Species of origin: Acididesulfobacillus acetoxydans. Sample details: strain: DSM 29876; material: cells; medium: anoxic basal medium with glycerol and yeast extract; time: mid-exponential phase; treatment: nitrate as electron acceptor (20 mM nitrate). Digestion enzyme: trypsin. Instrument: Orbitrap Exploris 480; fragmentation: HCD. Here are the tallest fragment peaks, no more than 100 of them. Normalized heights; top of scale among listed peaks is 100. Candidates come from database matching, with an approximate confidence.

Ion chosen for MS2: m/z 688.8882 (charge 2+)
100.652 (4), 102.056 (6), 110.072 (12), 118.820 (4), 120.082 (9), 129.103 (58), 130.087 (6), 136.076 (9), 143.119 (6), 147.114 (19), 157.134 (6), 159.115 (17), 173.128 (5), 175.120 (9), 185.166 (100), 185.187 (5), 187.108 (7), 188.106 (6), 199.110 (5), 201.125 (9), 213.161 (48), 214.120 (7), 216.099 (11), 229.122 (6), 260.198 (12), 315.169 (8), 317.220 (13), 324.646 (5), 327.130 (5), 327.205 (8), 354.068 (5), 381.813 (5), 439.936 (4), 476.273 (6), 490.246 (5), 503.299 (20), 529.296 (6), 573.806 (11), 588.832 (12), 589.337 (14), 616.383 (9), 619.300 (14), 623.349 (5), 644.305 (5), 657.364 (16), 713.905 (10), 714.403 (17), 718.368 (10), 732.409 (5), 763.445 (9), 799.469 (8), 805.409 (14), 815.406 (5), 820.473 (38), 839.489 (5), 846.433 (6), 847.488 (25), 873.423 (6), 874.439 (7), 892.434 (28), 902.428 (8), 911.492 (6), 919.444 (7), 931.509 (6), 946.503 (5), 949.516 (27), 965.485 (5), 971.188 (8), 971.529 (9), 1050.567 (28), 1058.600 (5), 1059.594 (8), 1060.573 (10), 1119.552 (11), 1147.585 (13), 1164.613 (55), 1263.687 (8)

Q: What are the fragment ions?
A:
- y1 +K, 147.114
- y3 +AV, 317.220
- y4 +W, 503.299
- y5 +L, 616.383
- y6 +F, 763.445
- y7 +G, 820.473
- y8 +E, 949.516
- y9 +T, 1050.567
- y10 +N, 1164.613
- y11 +V, 1263.687
- b2 +IV, 213.161
- b3 +N, 327.205
- y1-H2O, 129.103
- y1-NH3, 130.087
- y8-H2O, 931.509
- y10-NH3, 1147.585
- y10-H2O^2+, 573.806
- a2, 185.166
- NT-CO internal, 188.106
- VN internal, 214.120
- NT internal, 216.099
- VNT internal, 315.169
- E immonium, 102.056
- F immonium, 120.082

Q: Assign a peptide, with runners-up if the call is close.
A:
- IVNTEGFLWAVK - 0.99
Another precursor seems to contribute: VLVEKFDIGGISSVEDDLK [z=3] - y2 260.198, y5 619.300, y6 718.368, y8 892.434, b10 1058.600, y11 1119.552